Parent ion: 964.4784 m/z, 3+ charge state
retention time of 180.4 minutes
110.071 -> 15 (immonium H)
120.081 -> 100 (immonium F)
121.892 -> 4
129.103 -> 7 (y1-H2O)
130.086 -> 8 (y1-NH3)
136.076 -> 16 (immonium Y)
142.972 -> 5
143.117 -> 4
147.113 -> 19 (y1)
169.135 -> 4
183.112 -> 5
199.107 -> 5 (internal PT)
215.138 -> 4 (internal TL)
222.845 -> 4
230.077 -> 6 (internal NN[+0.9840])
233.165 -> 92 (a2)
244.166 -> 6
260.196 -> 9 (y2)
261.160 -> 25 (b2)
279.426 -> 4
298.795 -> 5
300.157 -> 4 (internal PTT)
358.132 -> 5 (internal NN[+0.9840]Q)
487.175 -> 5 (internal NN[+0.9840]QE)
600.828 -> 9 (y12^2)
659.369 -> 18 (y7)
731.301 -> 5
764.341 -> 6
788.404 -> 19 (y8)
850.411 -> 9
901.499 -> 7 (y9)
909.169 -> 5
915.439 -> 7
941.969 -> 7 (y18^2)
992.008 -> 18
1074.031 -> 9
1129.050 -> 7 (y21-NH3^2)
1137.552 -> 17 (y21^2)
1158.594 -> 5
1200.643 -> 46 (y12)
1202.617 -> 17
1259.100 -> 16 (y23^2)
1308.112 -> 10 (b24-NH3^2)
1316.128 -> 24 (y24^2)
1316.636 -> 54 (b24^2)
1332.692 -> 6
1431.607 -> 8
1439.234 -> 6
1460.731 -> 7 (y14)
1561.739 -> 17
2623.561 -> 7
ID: FLNN[+0.9840]QEYVLAHTEMPTTLEGAEAAIK
Reliability: weak, 50%
Not ruled out: FLNNQ[+0.9840]EYVLAHTEMPTTLEGAEAAIK [very weak, 30%]; FLN[+0.9840]NQEYVLAHTEMPTTLEGAEAAIK [very weak, 10%]
Organism: Homo sapiens
Neutral mass: 2890.413 Da

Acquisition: Source species: Homo sapiens. The technique used to fragment the peptides was HCD.